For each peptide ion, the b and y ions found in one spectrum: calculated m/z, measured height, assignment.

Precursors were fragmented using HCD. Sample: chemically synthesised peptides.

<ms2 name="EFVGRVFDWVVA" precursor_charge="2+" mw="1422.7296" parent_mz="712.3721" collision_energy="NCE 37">
<mz>189.123 277.118 568.780 589.298 618.314 688.378 835.435 950.473 1048.557 1136.552 1147.626 1235.621</mz>
<rel_int>26 6 4 4 2 2 3 100 2 49 3 19</rel_int>
<annotation>"y2" "b2" "b9 2+" "y5" "b10 2+" "b6" "y7" "b8" "y9" "b9" "y10" "b10"</annotation>
</ms2>

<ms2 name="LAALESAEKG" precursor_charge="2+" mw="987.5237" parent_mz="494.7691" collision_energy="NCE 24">
<mz>185.128 204.134 256.166 333.177 367.190 369.250 402.709 404.214 438.227 457.253 491.246 498.292 620.289 733.373 785.404 804.410 875.447</mz>
<rel_int>100 9 44 4 3 10 11 5 3 4 23 5 39 27 3 88 25</rel_int>
<annotation>"b2" "y2" "b3" "y3" "y7 2+" "b4" "y8 2+" "y4" "y9 2+" "b9 2+" "y5" "b5" "y6" "y7" "b8" "y8" "y9"</annotation>
</ms2>

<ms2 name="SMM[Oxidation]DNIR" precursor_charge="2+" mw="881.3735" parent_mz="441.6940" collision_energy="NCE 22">
<mz>175.119 219.080 288.203 332.658 366.115 398.178 402.246 481.142 517.273 664.308 708.269 795.349</mz>
<rel_int>5 25 2 23 2 24 5 1 23 100 1 2</rel_int>
<annotation>"y1" "b2" "y2" "y5 2+" "b3" "y6 2+" "y3" "b4" "y4" "y5" "b6" "y6"</annotation>
</ms2>

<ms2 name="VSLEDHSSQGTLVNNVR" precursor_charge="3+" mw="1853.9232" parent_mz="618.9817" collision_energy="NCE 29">
<mz>175.119 187.108 274.187 301.174 357.716 388.230 429.234 492.225 502.273 520.736 571.260 601.342 627.802 656.342 681.320 713.855 714.426 768.352 778.377 815.473 834.919 872.495 878.435 983.443 1000.553 1040.464 1087.585 1141.512 1174.617 1254.596</mz>
<rel_int>7 27 4 6 5 9 1 3 80 5 8 100 3 9 2 9 42 3 18 10 52 29 62 5 3 7 6 12 7 7</rel_int>
<annotation>"y1" "b2" "y2" "y5 2+" "y6 2+" "y3" "b4" "b9 2+" "y4" "b10 2+" "b11 2+" "y5" "b12 2+" "y12 2+" "b6" "y13 2+" "y6" "b7" "y14 2+" "y7" "y15 2+" "y8" "y16 2+" "b9" "y9" "b10" "y10" "b11" "y11" "b12"</annotation>
</ms2>

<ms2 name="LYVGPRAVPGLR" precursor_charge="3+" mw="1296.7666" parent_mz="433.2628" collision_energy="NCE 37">
<mz>175.119 221.642 271.176 277.155 288.203 345.224 433.272 442.277 461.783 511.317 541.346 592.849 612.383 865.537 1010.578</mz>
<rel_int>46 2 3 11 1 4 10 45 33 100 11 56 25 3 3</rel_int>
<annotation>"y1" "y4 2+" "y5 2+" "b2" "y2" "y3" "y8 2+" "y4" "y9 2+" "y10 2+" "y5" "y11 2+" "y6" "y8" "b10"</annotation>
</ms2>

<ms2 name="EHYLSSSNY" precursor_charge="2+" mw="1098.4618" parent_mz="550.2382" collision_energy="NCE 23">
<mz>182.081 267.109 296.124 383.156 402.680 430.172 459.701 470.188 543.256 557.220 630.288 717.320 804.352 918.395</mz>
<rel_int>100 14 34 8 2 21 8 5 34 7 32 27 27 79</rel_int>
<annotation>"y1" "b2" "y2" "y3" "b7 2+" "b3" "b8 2+" "y4" "b4" "y5" "b5" "b6" "b7" "b8"</annotation>
</ms2>

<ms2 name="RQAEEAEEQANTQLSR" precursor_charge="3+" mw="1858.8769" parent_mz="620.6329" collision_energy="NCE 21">
<mz>175.119 262.151 285.167 302.674 307.648 343.167 356.204 359.696 375.235 395.214 407.688 459.244 472.209 485.247 503.294 523.765 536.239 571.757 588.286 604.341 614.289 623.805 628.779 679.303 685.326 688.326 718.384 743.332 789.421 799.874 814.369 843.390 917.480 943.412 1046.522 1071.470 1142.507 1256.550</mz>
<rel_int>13 39 3 4 4 11 4 8 31 10 32 21 65 11 31 15 72 90 4 44 37 3 18 34 51 1 100 11 77 18 76 4 28 31 10 13 10 3</rel_int>
<annotation>"y1" "y2" "b2" "y5 2+" "b5 2+" "b6 2+" "b3" "y6 2+" "y3" "y7 2+" "b7 2+" "y8 2+" "b8 2+" "b4" "y4" "y9 2+" "b9 2+" "b10 2+" "y10 2+" "y5" "b5" "y11 2+" "b11 2+" "b12 2+" "b6" "y12 2+" "y6" "b13 2+" "y7" "b14 2+" "b7" "b15 2+" "y8" "b8" "y9" "b9" "b10" "b11"</annotation>
</ms2>

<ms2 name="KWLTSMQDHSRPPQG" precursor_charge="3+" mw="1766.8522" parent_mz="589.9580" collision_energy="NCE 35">
<mz>204.098 301.151 315.182 389.701 398.203 428.266 447.215 511.244 554.305 576.764 616.345 620.280 641.337 670.804 685.835 727.346 747.386 778.395 820.386 875.444 893.422 990.471 1021.481 1152.521 1239.553 1340.601</mz>
<rel_int>2 18 13 24 100 9 7 9 31 24 4 44 91 78 2 91 7 82 40 4 49 7 31 11 16 13</rel_int>
<annotation>"y2" "y3" "b2" "y7 2+" "y4" "b3" "y8 2+" "y9 2+" "y5" "y10 2+" "b5" "y11 2+" "y6" "y12 2+" "b11 2+" "y13 2+" "b6" "y7" "y14 2+" "b7" "y8" "b8" "y9" "y10" "y11" "y12"</annotation>
</ms2>

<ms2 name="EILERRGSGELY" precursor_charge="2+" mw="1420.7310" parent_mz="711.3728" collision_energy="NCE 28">
<mz>182.081 243.134 295.165 356.218 399.235 427.746 469.246 471.262 485.261 499.773 533.767 564.294 590.309 620.836 625.283 641.362 646.852 781.384 797.463 937.485</mz>
<rel_int>16 16 15 3 5 4 100 4 3 6 4 78 6 39 2 4 60 6 5 4</rel_int>
<annotation>"y1" "b2" "y2" "b3" "b6 2+" "b7 2+" "y8 2+" "b8 2+" "b4" "b9 2+" "y9 2+" "b10 2+" "y10 2+" "b11 2+" "y6" "b5" "y11 2+" "y7" "b6" "y8"</annotation>
</ms2>

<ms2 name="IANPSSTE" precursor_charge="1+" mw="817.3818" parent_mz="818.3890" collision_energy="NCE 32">
<mz>148.060 185.128 249.108 299.171 336.140 396.224 423.172 483.256 520.225 570.288 634.268 671.336</mz>
<rel_int>3 8 6 26 6 3 5 5 100 4 12 1</rel_int>
<annotation>"y1" "b2" "y2" "b3" "y3" "b4" "y4" "b5" "y5" "b6" "y6" "b7"</annotation>
</ms2>

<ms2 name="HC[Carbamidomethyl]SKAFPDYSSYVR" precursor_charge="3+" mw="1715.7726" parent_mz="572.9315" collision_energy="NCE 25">
<mz>175.119 274.187 292.634 298.097 366.168 385.129 387.693 414.695 437.251 472.208 493.733 513.224 524.283 553.740 567.267 584.261 597.256 611.315 640.772 666.833 710.349 722.304 731.329 771.838 774.378 790.364 889.405 943.409 986.458 1133.526 1204.563</mz>
<rel_int>7 2 2 14 32 1 2 12 5 37 100 6 15 16 36 8 6 36 3 1 17 2 38 3 36 41 20 1 36 3 2</rel_int>
<annotation>"y1" "y2" "b5 2+" "b2" "b6 2+" "b3" "y6 2+" "b7 2+" "y3" "b8 2+" "y8 2+" "b4" "y4" "b9 2+" "y9 2+" "b5" "b10 2+" "y5" "b11 2+" "y11 2+" "y12 2+" "b12 2+" "b6" "b13 2+" "y6" "y13 2+" "y7" "b8" "y8" "y9" "y10"</annotation>
</ms2>

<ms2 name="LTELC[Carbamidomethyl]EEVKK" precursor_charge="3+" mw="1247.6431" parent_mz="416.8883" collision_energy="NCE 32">
<mz>147.113 215.139 275.208 344.182 374.276 396.700 453.242 503.319 517.763 568.287 632.361 792.392 905.476 1034.519</mz>
<rel_int>50 66 48 13 28 22 31 25 6 17 41 100 66 4</rel_int>
<annotation>"y1" "b2" "y2" "b3" "y3" "y6 2+" "y7 2+" "y4" "y8 2+" "y9 2+" "y5" "y6" "y7" "y8"</annotation>
</ms2>

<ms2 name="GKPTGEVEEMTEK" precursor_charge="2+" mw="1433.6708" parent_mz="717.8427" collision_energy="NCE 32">
<mz>147.113 186.124 276.155 283.176 377.203 384.224 508.244 625.284 637.286 669.357 689.332 766.329 798.399 865.397 927.442 994.440 1051.461 1058.482 1152.509 1249.562</mz>
<rel_int>9 30 6 2 12 1 11 100 13 2 4 16 1 19 2 6 52 2 48 67</rel_int>
<annotation>"y1" "b2" "y2" "b3" "y3" "b4" "y4" "y11 2+" "y5" "b7" "y12 2+" "y6" "b8" "y7" "b9" "y8" "y9" "b10" "y10" "y11"</annotation>
</ms2>

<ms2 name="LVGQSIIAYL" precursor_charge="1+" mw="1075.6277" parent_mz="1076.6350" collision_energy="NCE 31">
<mz>213.160 295.165 398.240 485.272 598.356 711.440 782.477</mz>
<rel_int>66 20 54 92 100 22 23</rel_int>
<annotation>"b2" "y2" "b4" "b5" "b6" "b7" "b8"</annotation>
</ms2>